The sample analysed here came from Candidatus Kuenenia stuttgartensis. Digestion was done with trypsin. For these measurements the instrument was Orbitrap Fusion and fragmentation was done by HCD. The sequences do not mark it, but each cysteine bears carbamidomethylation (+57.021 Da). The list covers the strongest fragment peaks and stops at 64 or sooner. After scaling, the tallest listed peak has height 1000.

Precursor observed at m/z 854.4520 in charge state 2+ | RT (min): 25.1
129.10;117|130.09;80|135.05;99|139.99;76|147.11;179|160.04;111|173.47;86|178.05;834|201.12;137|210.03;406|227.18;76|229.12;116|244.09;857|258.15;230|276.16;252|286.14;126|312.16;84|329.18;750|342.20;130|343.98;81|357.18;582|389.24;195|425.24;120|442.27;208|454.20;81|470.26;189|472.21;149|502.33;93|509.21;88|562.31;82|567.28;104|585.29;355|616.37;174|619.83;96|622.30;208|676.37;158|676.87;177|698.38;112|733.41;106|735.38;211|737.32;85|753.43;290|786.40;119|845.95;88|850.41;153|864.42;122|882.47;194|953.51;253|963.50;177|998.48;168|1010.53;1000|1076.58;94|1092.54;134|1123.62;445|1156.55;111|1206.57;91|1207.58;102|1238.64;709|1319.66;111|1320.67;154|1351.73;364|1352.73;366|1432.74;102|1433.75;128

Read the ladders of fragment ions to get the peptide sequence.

The neutral mass calculated from the precursor m/z 854.4520 and charge 2+ is 1706.889 Da.

y series, read from the C-terminus, beginning at water plus a proton (19.018):
y1 147.11: +128.09 = K
y2 276.16: +129.05 = E
y3 389.24: +113.08 = L/I
y4 502.33: +113.09 = L/I
y5 616.37: +114.04 = N
y6 753.43: +137.06 = H
y7 882.47: +129.04 = E
y8 953.51: +71.04 = A
y9 1010.53: +57.02 = G
y10 1123.62: +113.09 = L/I
y11 1238.64: +115.02 = D
y12 1351.73: +113.09 = L/I
Beyond the last y ion, up to the whole peptide (MH+): 356.17 = an open gap

b ions: N-terminus first, starting mass one proton (1.007):
b 244.09: +243.08 = a gap consistent with D + Q, or E + N, or G + W
b 357.18: +113.09 = L/I
b 470.26: +113.08 = L/I
b 585.29: +115.03 = D
b 698.38: +113.09 = L/I
b 1092.54: +394.16 = an open gap
b 1319.66: +227.12 = a gap consistent with A + R, or L/I + N, or Q + V
b 1432.74: +113.08 = L/I
Step from the last b ion to MH+ less water: 257.15 = a gap consistent with E + K, or R + T

Together the steps give [243.08]LLDLGAEHNLLEK, with each open stretch written as its mass. Read L as L or I.

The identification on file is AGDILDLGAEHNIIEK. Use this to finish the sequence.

243.08: AGD, 243.086 by calculation
Its calculated mass is 1706.884 Da, and the precursor gives 1706.889.

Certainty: 0.99
Assigned peaks: 129.10 y1-H2O; 130.09 y1-NH3; 147.11 y1; 201.12 int DI-CO; 227.18 int IL; 229.12 int DI; 244.09 b3; 258.15 y2-H2O; 276.16 y2; 286.14 int GDI; 329.18 a4; 342.20 int DIL; 357.18 b4; 389.24 y3; 442.27 a5; 470.26 b5; 502.33 y4; 562.31 y10++; 567.28 b6-H2O; 585.29 b6; 616.37 y5; 619.83 y11++; 676.37 y12++; 676.87 y12++ M+1; 698.38 b7; 753.43 y6; 845.95 p-NH3++; 882.47 y7; 953.51 y8; 1010.53 y9; 1092.54 b11; 1123.62 y10; 1238.64 y11; 1319.66 b13; 1320.67 b13 M+1; 1351.73 y12; 1352.73 y12 M+1; 1432.74 b14; 1433.75 b14 M+1